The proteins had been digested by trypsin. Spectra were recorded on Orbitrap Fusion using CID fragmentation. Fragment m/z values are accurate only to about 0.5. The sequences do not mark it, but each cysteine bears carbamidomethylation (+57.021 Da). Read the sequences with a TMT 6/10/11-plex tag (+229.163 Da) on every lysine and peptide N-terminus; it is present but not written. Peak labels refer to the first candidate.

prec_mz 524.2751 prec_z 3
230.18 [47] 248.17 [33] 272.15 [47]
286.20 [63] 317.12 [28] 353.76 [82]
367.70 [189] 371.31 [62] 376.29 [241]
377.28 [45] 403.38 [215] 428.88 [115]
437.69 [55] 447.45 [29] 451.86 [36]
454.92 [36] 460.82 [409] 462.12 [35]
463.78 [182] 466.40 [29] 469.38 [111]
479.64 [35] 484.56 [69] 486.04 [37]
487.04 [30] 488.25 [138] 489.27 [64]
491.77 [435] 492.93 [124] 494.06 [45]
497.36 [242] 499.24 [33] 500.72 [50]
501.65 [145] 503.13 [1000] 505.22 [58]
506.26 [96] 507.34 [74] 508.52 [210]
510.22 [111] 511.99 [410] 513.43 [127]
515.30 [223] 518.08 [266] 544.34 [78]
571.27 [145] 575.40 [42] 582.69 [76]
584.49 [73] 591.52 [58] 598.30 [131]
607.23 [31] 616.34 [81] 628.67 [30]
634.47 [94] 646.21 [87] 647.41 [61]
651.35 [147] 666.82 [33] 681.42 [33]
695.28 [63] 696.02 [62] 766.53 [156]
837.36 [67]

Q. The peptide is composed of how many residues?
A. 9 amino acid residues.

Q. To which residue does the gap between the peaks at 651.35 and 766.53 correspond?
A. A difference of 115.18 is observed; it matches aspartate (D), residue mass 115.03.

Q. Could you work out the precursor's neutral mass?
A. 1569.803 Da, where the mass equals 3 times (m/z − 1.00728).

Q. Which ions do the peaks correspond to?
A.
y1 +K	376.29
y3 +QF	651.35
y4 +D	766.53
y5 +A	837.36
b3 +M[Oxidation]GH	571.27
b4++ +Y	367.70
b5++ +A	403.38
b6++ +D	460.82
y2-NH3	506.26
y3-NH3	634.47
y6-H2O++	491.77
b8++ or y8++	598.30

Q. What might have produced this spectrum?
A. M[Oxidation]GHYADQFK
Match confidence: 99%

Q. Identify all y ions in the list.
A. y1, y3, y4 and y5.